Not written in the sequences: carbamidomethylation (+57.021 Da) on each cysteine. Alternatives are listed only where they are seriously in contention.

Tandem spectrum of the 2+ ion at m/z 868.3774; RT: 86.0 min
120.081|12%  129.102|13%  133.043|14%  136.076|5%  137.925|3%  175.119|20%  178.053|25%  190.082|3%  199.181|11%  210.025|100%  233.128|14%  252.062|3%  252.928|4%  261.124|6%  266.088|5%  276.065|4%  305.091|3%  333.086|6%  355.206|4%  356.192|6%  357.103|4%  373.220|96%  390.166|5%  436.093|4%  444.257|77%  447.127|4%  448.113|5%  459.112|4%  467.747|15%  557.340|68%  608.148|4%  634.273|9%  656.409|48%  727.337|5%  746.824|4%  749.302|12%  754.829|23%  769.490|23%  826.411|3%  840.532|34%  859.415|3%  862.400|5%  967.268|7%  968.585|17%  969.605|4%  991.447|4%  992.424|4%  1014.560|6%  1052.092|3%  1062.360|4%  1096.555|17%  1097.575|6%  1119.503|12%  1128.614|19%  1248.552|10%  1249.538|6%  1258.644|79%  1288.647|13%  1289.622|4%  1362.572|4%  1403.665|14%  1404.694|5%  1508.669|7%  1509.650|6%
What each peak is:
175.119  y1
373.220  y3
444.257  y4
557.340  y5
656.409  y6
769.490  y7
840.532  y8
968.585  y9
1128.614  y10
1288.647  y11
1403.665  y12
333.086  b3
448.113  b4
608.148  b5
967.268  b8
355.206  y3-H2O
356.192  y3-NH3
305.091  a3
276.065  internal CD
436.093  internal CDC
133.043  imm(C(cam))
Potential peptides:
1. N(+0.98)GCDCCQALVLAPTR | secure, 98%
Modified residues: deamidation on N1
Calculated monoisotopic mass: 1734.7488 Da
Mass error: -4.9 ppm
Share of listed intensity explained: 50%
Cleavages seen: 11 of 14
Protein match: RNA helicase (NEMVEDRAFT_v1g236625, A7RTJ5)
Position in protein: 103-117
Taxon: Nematostella vectensis
Measured neutral mass: 1734.740 Da

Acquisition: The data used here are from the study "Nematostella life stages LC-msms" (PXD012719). The sample originates from Nematostella vectensis. Digestion of the proteins employed trypsin. Run on Q Exactive, fragmented with HCD.